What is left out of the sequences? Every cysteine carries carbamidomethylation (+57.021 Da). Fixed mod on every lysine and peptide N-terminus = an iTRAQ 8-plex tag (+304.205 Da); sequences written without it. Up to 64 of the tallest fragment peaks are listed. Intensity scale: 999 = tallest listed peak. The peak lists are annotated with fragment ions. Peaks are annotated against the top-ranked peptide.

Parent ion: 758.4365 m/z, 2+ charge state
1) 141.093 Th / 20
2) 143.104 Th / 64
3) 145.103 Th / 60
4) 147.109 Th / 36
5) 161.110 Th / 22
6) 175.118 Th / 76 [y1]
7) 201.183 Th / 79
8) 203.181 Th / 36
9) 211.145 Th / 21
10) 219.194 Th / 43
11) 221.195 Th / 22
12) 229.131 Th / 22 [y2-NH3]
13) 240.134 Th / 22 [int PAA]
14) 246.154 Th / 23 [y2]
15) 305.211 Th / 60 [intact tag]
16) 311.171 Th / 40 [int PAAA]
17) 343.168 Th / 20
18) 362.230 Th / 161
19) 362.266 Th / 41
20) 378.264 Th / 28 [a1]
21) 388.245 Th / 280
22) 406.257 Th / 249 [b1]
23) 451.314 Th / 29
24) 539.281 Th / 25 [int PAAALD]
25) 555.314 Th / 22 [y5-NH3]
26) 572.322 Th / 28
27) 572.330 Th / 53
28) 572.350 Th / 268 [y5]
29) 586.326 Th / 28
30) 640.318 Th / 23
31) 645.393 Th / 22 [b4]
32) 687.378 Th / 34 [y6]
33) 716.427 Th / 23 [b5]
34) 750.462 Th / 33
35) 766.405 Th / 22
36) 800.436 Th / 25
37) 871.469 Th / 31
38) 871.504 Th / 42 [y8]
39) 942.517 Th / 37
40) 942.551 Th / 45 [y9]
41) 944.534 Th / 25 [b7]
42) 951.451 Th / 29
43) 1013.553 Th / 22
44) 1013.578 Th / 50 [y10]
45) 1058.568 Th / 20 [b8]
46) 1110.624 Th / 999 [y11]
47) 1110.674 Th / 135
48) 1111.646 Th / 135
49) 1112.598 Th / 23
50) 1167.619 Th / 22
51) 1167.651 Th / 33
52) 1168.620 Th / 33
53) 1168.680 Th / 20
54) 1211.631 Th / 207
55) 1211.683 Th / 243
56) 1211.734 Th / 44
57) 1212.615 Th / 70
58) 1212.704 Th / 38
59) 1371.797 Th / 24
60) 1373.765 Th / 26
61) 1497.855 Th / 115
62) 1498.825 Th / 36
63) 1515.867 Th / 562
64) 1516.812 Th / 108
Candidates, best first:
1. TPAAALDNLVAR | 0.99
Modified residues: only the fixed ones
Elemental formula: C59[13C]7H114N19[15N]O20
Theoretical neutral mass: 1514.8723 Da
Explained intensity: 40%
Bond coverage: 10 of 11
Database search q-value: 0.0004
Protein match: 2'-5' oligoadenylate synthase (OAS3, A0ABI7XW00)
Location: 6-17
Residues whose order the peaks leave open: L9-V10

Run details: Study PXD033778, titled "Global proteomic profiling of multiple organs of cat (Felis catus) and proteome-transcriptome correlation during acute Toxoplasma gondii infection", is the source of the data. The sample was obtained from Felis catus. Experimental condition: time: 7 days post-infection. Proteins were cut into peptides with trypsin. The data come from TripleTOF 5600.